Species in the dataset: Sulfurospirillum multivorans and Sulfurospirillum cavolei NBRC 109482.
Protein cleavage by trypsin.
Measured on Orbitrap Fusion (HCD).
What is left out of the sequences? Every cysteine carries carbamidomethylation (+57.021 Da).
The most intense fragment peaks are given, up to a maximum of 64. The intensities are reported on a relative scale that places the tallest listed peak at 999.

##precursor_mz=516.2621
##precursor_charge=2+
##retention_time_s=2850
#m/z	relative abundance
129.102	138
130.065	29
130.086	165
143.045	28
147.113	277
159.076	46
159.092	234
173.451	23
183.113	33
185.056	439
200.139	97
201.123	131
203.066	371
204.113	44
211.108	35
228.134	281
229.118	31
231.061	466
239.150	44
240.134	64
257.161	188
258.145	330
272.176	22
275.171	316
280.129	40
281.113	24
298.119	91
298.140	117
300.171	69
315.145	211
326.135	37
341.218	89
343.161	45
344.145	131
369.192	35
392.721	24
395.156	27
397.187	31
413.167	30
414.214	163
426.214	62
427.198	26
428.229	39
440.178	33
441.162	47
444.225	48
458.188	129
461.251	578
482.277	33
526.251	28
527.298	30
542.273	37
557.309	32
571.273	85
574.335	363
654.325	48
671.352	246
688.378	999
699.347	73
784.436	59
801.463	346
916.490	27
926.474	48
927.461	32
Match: DDINLWQK - very strong, 99%
Calculated mass: 1030.5084 Da | Bonds covered: 7 of 7 | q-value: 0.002 | Neutral mass: 1030.510 Da | Cleavage: one end was not made by the enzyme
What each peak is: y1-H2O 129.102, y1-NH3 130.086, y1 147.113, imm(W) 159.092, int. IN-CO 200.139, int. DI-CO 201.123, a2 203.066, int. IN 228.134, int. DI 229.118, b2 231.061, y2-H2O 257.161, y2-NH3 258.145, int. LW-CO 272.176, y2 275.171, int. LW 300.171, int. WQ 315.145, b3-H2O 326.135, int. INL 341.218, int. DIN 343.161, b3 344.145, y6-NH3²⁺ 392.721, int. NLW 414.214, int. LWQ 428.229, b4-H2O 440.178, b4-NH3 441.162, y3-NH3 444.225, b4 458.188, y3 461.251, int. INLW 527.298, int. NLWQ 542.273, y4-NH3 557.309, b5 571.273, y4 574.335, y5-NH3 671.352, y5 688.378, y6-NH3 784.436, y6 801.463, y7 916.490